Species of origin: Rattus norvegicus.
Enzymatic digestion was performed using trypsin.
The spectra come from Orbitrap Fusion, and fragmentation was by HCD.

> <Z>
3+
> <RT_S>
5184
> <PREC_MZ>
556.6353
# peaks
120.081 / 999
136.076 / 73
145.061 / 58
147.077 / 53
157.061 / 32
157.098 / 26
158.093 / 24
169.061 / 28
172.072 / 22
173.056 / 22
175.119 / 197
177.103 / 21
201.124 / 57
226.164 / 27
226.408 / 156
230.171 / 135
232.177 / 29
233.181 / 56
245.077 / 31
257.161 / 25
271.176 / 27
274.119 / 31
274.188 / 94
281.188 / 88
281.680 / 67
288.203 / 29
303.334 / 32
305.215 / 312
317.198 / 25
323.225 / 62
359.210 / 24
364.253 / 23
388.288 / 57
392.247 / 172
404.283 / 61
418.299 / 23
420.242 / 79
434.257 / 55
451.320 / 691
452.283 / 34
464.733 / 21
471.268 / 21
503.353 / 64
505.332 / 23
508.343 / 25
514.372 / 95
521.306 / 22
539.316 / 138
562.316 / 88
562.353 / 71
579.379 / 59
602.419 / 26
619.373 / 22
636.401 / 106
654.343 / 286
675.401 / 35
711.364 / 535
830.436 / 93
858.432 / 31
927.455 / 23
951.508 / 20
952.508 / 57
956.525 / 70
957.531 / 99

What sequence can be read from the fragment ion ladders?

A precursor at m/z 556.6353 with charge 3+ means a neutral mass of 1666.884 Da.

y series, C-terminal residue first, counted from water plus a proton (19.018):
y1 451.320: +432.302 = K(+304.21)
y2 579.379: +128.059 = Q
y3 636.401: +57.022 = G
y(n) 957.531: +321.130 = a stretch that the mass alone does not identify
Spacing between the final y ion and MH+: 710.36 = a stretch that the mass alone does not identify

b series, N-terminal end first, starting from the mass of a proton (1.007):
b1 392.247: +391.240 = S with the terminal +304.21
b2 539.316: +147.069 = F
b3 654.343: +115.027 = D
b4 711.364: +57.021 = G
b5 858.432: +147.068 = F

Between the cleavages of b 858.432 and y 636.401, by the precursor mass: 174.07 = a mass that would fit S + S

Combined: [TMTpro]-SFDGF<174.07>GQK[TMTpro]. These steps give only the mass of each gap.

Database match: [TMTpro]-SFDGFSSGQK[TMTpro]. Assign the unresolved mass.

174.07 = SS (calculated 174.064)
Calculated mass 1666.881 Da; observed 1666.884 Da.

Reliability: 99%
Fragment matches: immonium F (120.081); int. SG (145.061); int. DG (173.056); y1++ (226.164); y2-NH3++ (281.680); cleaved tag (305.215); a1 (364.253); b1 (392.247); y1 (451.320); b2-H2O (521.306); b2 (539.316); y2-NH3 (562.353); y2 (579.379); y3-NH3 (619.373); y3 (636.401); b3 (654.343); b4 (711.364); a5 (830.436); b5 (858.432); b6-H2O (927.455); y6 (957.531)